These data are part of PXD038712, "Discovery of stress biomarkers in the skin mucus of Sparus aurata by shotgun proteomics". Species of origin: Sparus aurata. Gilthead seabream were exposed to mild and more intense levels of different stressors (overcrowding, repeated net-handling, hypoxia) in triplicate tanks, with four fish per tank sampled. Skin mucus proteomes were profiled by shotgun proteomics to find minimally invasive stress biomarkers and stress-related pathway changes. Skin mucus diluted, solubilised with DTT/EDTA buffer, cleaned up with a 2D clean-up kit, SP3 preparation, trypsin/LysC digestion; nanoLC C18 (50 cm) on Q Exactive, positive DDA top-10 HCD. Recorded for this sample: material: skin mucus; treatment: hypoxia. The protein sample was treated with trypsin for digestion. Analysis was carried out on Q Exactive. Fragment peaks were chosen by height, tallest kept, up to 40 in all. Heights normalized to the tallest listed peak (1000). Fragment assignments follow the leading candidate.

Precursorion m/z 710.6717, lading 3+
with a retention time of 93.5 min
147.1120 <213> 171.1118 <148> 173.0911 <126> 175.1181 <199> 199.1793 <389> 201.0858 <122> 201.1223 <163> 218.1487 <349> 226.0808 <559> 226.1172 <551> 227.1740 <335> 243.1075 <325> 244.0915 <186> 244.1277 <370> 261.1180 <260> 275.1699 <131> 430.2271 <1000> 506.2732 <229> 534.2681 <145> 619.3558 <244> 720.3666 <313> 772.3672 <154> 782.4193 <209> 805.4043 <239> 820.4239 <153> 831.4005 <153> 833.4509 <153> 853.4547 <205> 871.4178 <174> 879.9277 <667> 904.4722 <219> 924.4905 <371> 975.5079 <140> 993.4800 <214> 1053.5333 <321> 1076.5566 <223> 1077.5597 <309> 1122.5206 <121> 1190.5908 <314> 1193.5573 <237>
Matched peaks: 879.9277 y15++; 226.0808 b2-H2O; 924.4905 y8; 1053.5333 y9; 1190.5908 y10; 619.3558 y5; 506.2732 y4; 782.4193 y6; 853.4547 y7; 175.1181 y1; 244.0915 b2; 871.4178 y15-NH3++; 772.3672 y13-NH3++; 831.4005 y14++
Peptide: [Acetyl]-SNQPTQNQHEAAYLSLMR
Estimated probability: 0.99
Modified residues: acetylation on the N-terminus | Molecular formula: C89H140N28O31S | Calculated mass: 2128.9960 Da | Mass error: -1.3 ppm | Explained intensity: 36% | Backbone bonds with an ion: 11 of 17 | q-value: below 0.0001 | Source protein: Si:ch211-210b2.2 (LOC115569421, A0A671THX7) | Location: 2-19 | Taxon: Sparus aurata